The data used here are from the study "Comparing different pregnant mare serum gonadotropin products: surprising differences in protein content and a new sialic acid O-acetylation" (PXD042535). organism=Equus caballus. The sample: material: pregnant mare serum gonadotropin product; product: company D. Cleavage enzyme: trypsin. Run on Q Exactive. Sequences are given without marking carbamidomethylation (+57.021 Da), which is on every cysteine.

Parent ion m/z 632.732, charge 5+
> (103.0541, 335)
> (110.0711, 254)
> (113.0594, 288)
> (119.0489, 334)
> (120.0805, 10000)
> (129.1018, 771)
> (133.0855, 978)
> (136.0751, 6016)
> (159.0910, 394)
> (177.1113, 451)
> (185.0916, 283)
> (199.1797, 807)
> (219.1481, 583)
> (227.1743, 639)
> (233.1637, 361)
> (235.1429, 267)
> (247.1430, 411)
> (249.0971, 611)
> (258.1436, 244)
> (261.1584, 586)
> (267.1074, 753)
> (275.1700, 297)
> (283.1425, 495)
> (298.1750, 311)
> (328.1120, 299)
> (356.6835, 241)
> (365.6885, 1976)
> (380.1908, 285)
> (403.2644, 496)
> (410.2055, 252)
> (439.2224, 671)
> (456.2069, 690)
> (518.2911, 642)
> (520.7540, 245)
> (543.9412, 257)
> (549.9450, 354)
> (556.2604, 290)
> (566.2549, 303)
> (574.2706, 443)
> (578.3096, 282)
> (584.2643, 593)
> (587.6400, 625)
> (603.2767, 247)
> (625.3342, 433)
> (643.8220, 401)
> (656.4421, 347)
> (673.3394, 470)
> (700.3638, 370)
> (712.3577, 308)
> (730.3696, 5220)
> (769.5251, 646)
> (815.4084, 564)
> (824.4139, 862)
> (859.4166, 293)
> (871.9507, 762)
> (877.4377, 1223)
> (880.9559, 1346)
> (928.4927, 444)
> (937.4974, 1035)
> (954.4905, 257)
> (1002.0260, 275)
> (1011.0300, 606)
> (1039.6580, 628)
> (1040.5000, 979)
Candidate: EHIGHVWFTKDPSIILFVYFPDDKQK
ID confidence: 99%
Modifications: none; Theoretical neutral mass: 3158.6229 Da; Intensity explained: 89%; Protein: Lipocalin/cytosolic fatty-acid binding domain-containing protein (LOC100050100, A0A9L0RPN5); Residues: 114-139; Taxon: Equus caballus; Residues the ladder does not order: E1-H2, G4-H5, F8-I14, P21-D22, Q25-K26
Peak labels: 110.0711 [imm H], 120.0805 [imm F], 129.1018 [y1-18], 136.0751 [imm Y], 159.0910 [imm W], 185.0916 [PS internal], 199.1797 [II-28 internal], 219.1481 [FV-28 internal], 227.1743 [II internal], 233.1637 [LF-28 internal], 247.1430 [FV internal], 249.0971 [b2-18], 258.1436 [y2-17], 261.1584 [LF internal], 267.1074 [b2], 275.1700 [y2], 298.1750 [PSI internal], 328.1120 [PDD internal], 356.6835 [y6-18(2+)], 365.6885 [y6(2+)], 380.1908 [b3], 403.2644 [y3], 410.2055 [FVY internal], 439.2224 [y7(2+)], 456.2069 [PDDK internal], 518.2911 [y4], 520.7540 [y8(2+)], 549.9450 [b14(3+)], 556.2604 [b5-18], 574.2706 [b5], 584.2643 [PDDKQ internal], 587.6400 [b15(3+)], 625.3342 [b16(3+)], 643.8220 [y10(2+)], 673.3394 [b6], 700.3638 [y11(2+)], 712.3577 [y6-18], 730.3696 [y6], 815.4084 [b14-18(2+)], 824.4139 [b14(2+)], 859.4166 [b7], 871.9507 [b15-18(2+)], 877.4377 [y7], 880.9559 [b15(2+)], 928.4927 [b16-18(2+)], 937.4974 [b16(2+)], 954.4905 [y16-17(2+)], 1002.0260 [b17-18(2+)], 1011.0300 [b17(2+)], 1040.5000 [y8]